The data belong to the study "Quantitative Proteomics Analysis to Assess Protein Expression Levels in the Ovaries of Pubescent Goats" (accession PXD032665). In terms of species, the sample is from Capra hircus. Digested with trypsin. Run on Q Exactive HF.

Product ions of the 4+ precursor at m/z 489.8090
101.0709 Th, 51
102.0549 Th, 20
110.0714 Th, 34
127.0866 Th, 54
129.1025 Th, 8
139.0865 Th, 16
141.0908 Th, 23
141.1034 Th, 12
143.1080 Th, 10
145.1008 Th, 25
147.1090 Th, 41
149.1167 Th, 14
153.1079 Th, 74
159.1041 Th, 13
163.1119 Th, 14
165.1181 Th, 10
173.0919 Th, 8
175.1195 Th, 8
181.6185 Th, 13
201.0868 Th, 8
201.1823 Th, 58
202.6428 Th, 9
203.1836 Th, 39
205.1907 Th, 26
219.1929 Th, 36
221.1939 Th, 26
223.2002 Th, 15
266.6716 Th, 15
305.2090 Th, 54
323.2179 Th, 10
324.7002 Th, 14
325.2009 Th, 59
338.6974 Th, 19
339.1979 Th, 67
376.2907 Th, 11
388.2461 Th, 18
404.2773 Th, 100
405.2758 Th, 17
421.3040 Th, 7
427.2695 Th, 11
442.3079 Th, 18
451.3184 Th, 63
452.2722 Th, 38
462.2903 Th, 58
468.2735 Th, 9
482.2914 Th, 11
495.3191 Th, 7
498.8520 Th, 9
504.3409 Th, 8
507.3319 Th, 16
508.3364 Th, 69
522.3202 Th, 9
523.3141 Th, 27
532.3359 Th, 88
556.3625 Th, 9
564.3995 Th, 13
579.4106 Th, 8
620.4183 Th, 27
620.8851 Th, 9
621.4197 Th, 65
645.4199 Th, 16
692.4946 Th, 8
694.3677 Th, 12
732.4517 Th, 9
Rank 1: (itraq8)-VQLAEDLK(itraq8)K(itraq8) - 0.99
Formula: C67[13C]21H154N21[15N]3O24
Calculated monoisotopic mass: 1955.2183 Da
Precursor error: -5.8 ppm
Intensity explained: 27%
Cleavages seen: 8 of 8
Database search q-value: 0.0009
Neutral mass: 1955.207 Da
Stretches of unproven order: none
Identified fragments:
- Q immonium, 101.0709
- E immonium, 102.0549
- tag ion, 305.2090
- b1, 404.2773
- y2++, 442.3079
- y1, 451.3184
- y3++, 498.8520
- a2, 504.3409
- b2, 532.3359
- y4++, 556.3625
- y5++, 620.8851
- b3, 645.4199